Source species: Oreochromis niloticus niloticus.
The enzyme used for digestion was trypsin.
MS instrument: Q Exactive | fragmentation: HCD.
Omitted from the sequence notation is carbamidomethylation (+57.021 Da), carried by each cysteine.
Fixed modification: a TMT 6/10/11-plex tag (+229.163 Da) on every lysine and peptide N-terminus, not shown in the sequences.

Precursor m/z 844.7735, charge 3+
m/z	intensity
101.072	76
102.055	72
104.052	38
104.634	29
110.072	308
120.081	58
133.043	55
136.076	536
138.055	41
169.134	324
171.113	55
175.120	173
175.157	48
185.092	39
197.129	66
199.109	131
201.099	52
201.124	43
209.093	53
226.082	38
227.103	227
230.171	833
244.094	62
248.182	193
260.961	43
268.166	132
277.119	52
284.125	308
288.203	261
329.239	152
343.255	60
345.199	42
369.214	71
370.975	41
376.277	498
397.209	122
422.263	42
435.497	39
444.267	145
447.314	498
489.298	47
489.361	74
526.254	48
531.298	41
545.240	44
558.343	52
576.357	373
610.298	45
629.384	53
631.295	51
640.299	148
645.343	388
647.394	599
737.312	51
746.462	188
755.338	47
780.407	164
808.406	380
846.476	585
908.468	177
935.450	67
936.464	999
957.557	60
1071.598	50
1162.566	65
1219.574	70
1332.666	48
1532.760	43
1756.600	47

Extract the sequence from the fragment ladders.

The precursor ion at m/z 844.7735 carries charge 3+, so its neutral mass is 2531.299 Da.

For the y series, read from the C-terminus and start from water plus a proton (19.018):
y1 376.277: +357.259 = K(+229.16)
y2 447.314: +71.037 = A
y3 576.357: +129.043 = E
y4 647.394: +71.037 = A
y5 746.462: +99.068 = V
y7 957.557: +211.095 = a gap, perhaps N + P
y8 1071.598: +114.041 = N
From the end of the y ladder to the whole peptide (MH+): 1460.71 = residues left unassigned

In the b series, reading runs from the N-terminus and begins at a proton (1.007):
b1 329.239: +328.232 = V with the terminal +229.16
b2 444.267: +115.028 = D
b3 531.298: +87.031 = S
b ion 645.343: +114.045 = possibly N, or G + G
b ion 808.406: +163.063 = Y
b ion 936.464: +128.058 = Q
b ion 1162.566: +226.102 = a gap, perhaps E + P
b ion 1219.574: +57.008 = G
b ion 1332.666: +113.092 = L/I

Between the cleavages of b 1332.666 and y 1071.598, by the precursor mass: 129.05 = E

Combined: VDS<gap 114.045>YQ<gap 226.102>GLEN<gap 211.095>VAEAK. These steps give only the mass of each gap. Mass does not tell L from I, so L stands for either.

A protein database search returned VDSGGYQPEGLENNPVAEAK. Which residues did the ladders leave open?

114.045 Da is GG, whose residues add up to 114.043.
226.102 Da is PE, whose residues add up to 226.095.
211.095 Da is NP, whose residues add up to 211.096.
Calculated mass 2531.291 Da; observed 2531.299 Da.

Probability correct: 0.99
Peak annotations:
101.07 Q immonium
102.06 E immonium
136.08 Y immonium
169.13 internal-PV-CO
171.11 internal-GL
197.13 internal-PV
199.11 internal-PE-CO
209.09 internal-PE-H2O
226.08 internal-EN-H2O
227.10 internal-PE
230.17 whole tag
244.09 internal-EN
268.17 internal-PVA
284.13 internal-PEG
329.24 b1
376.28 y1
397.21 internal-PEGL
422.26 y6++
444.27 b2
447.31 y2
526.25 internal-PEGLE
531.30 b3
558.34 y3-H2O
576.36 y3
629.38 y4-H2O
640.30 internal-PEGLEN
645.34 b5
647.39 y4
746.46 y5
780.41 a6
808.41 b6
908.47 a7
936.46 b7
957.56 y7
1071.60 y8
1162.57 b9
1219.57 b10
1332.67 b11